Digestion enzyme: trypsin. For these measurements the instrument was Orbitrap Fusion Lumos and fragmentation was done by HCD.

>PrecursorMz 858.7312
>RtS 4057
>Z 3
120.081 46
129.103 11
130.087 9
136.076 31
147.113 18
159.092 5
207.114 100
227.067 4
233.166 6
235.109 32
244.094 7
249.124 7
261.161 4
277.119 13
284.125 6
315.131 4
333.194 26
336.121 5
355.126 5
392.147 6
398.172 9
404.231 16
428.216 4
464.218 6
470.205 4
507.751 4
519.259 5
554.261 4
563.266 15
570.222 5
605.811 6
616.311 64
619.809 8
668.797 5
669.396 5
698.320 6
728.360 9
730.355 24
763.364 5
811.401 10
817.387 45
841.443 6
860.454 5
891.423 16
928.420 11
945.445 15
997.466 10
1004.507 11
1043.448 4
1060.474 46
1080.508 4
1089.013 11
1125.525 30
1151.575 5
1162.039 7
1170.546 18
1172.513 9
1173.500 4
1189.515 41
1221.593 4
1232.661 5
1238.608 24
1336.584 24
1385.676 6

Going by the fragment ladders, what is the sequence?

Given a precursor m/z of 858.7312 and a charge of 3+, the neutral mass equals 2573.172 Da.

y series, read from the C-terminus, beginning at water plus a proton (19.018):
y1 147.113: +128.095 = K
y2 333.194: +186.081 = W
y3 404.231: +71.037 = A
y4 519.259: +115.028 = D
y5 616.311: +97.052 = P
y6 730.355: +114.044 = N
y7 817.387: +87.032 = S
y8 945.445: +128.058 = Q
y9 1060.474: +115.029 = D
y10 1189.515: +129.041 = E
y11 1336.584: +147.069 = F
Beyond the last y ion, up to the whole peptide (MH+): 1237.60 = an open gap

b-ion series, N-terminus onward, starting at 1.007 (a proton):
b2 235.109: +234.102 = tentatively A + Y, or F + S, or H + P, order unknown
b3 398.172: +163.063 = Y
b5 570.222: +172.050 = tentatively D + G, order unknown
b6 698.320: +128.098 = K
b7 811.401: +113.081 = L/I
b 997.466: +186.065 = tentatively W, or A + D, or E + G, order unknown
b 1125.525: +128.059 = Q
b 1238.608: +113.083 = L/I
b 1385.676: +147.068 = F

Sequence with mass gaps: (234.102 Da)Y(172.050 Da)KL(186.065 Da)QLFEDQSNPDAWK. L is written for L/I.

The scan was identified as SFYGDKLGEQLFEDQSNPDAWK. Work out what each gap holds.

234.102 = SF (calculated 234.100)
172.050 = GD (calculated 172.048)
186.065 = GE (calculated 186.064)
Its calculated mass is 2573.171 Da, and the precursor gives 2573.172.

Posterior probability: 99%
Peaks accounted for: F immonium = 120.08, y1-18 = 129.10, y1-17 = 130.09, Y immonium = 136.08, y1 = 147.11, W immonium = 159.09, a2 = 207.11, internal LF-28 = 233.17, b2 = 235.11, internal DQ = 244.09, internal FE-28 = 249.12, internal LF = 261.16, internal FE = 277.12, internal PDA = 284.13, internal GEQ = 315.13, y2 = 333.19, internal YGD = 336.12, internal FED = 392.15, b3 = 398.17, y3 = 404.23, internal LGEQ = 428.22, y8-18^2 = 464.22, internal PDAW = 470.21, y4 = 519.26, b10-18^2 = 554.26, b10^2 = 563.27, b5 = 570.22, y5 = 616.31, b11^2 = 619.81, y11^2 = 668.80, b6 = 698.32, y6 = 730.36, b7 = 811.40, y7 = 817.39, y8-17 = 928.42, y8 = 945.45, b9 = 997.47, y9-17 = 1043.45, y9 = 1060.47, y19-17^2 = 1080.51, y19^2 = 1089.01, b10 = 1125.53, y20-17^2 = 1162.04, y20^2 = 1170.55, y10 = 1189.52, b11-17 = 1221.59, b11 = 1238.61, y11 = 1336.58, b12 = 1385.68